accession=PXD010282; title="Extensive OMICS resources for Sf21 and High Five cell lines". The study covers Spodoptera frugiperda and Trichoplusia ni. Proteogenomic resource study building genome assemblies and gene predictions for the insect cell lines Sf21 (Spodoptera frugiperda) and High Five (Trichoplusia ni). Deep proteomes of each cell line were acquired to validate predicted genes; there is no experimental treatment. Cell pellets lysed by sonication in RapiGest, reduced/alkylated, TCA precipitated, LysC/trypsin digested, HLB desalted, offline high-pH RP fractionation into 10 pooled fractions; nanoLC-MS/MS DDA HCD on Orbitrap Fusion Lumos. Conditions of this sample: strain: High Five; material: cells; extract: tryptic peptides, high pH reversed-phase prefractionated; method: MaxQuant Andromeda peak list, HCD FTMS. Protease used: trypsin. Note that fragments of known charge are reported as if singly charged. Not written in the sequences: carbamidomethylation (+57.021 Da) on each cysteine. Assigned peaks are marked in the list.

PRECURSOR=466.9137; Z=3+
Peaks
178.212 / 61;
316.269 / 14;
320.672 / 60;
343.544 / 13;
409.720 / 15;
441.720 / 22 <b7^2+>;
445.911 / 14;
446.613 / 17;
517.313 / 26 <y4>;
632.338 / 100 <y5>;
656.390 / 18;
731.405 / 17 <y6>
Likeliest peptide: RVM(+15.99)QHVDITQR
Reliability: good, 90%
Monoisotopic mass: 1397.7198 Da; Error: -0.4 ppm; Share of listed intensity explained: 44%; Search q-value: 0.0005; Protein match: Prefoldin subunit 1 (LOC113495979, A0A7E5VR98); Position in protein: 39-49; Measured neutral mass: 1397.719 Da; Order not fixed by the main ion series: R1-H5, I8-R11